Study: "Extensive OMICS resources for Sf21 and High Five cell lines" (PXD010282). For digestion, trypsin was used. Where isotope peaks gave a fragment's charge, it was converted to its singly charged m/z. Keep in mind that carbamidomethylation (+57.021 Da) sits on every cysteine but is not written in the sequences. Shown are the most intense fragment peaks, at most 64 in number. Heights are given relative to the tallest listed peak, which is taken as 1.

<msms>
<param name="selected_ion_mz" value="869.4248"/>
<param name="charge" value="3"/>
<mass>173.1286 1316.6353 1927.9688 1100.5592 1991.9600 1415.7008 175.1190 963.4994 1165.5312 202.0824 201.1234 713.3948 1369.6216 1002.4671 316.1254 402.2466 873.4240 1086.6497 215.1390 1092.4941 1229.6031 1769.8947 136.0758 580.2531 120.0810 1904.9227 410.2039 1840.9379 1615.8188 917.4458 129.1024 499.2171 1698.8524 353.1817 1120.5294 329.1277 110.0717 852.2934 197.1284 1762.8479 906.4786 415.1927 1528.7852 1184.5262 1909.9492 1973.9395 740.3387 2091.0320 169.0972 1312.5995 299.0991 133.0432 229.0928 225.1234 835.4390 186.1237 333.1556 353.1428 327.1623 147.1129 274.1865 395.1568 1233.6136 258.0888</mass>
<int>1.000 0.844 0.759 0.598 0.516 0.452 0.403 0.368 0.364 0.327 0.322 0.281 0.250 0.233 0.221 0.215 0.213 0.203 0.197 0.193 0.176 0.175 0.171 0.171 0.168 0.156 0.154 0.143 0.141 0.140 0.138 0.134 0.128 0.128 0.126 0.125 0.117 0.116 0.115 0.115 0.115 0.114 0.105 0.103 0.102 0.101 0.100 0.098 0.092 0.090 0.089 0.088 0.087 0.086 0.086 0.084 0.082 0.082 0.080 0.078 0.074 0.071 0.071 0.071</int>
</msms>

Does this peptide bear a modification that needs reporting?
Yes. Modification entry: oxidation on M10.

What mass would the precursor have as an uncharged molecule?
2605.253 Da, the result of (m/z minus 1.00728) times 3.

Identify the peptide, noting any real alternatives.
SISNNVSAAM(ox)SLVSEHGANNFATIR
Confidence: confident

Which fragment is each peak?
y1 = 175.1190, y7 = 835.4390, y8 = 906.4786, y9 = 963.4994, y10 = 1100.5592, y11 = 1229.6031, y12 = 1316.6353, y13 = 1415.7008, y14 = 1528.7852, y15 = 1615.8188, y16 = 1762.8479, y17++ = 917.4458, y18 = 1904.9227, y19 = 1991.9600, y20 = 2091.0320, b2 = 201.1234, y3-H2O++ = 186.1237, y16-CH4SO = 1698.8524, y16-NH3++ = 873.4240, y17-CH4SO = 1769.8947, y18-CH4SO = 1840.9379, y19-CH4SO = 1927.9688, y19-H2O = 1973.9395, b5-NH3 = 499.2171, a2 = 173.1286, int TI-H2O = 197.1284, int SN = 202.0824, int TI = 215.1390, int NN = 229.0928, int SNN = 316.1254, int NFA = 333.1556, int SNNV = 415.1927, imm H = 110.0717, imm F = 120.0810

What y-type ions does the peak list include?
y1, y7, y8, y9, y10, y11, y12, y13, y14, y15, y16, y17, y18, y19 and y20.

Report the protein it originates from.
non-specific serine/threonine protein kinase (LOC118274521, A0A9R0ENL9, Spodoptera frugiperda), residues 513 to 537; it is shared, with other genes numbering 2.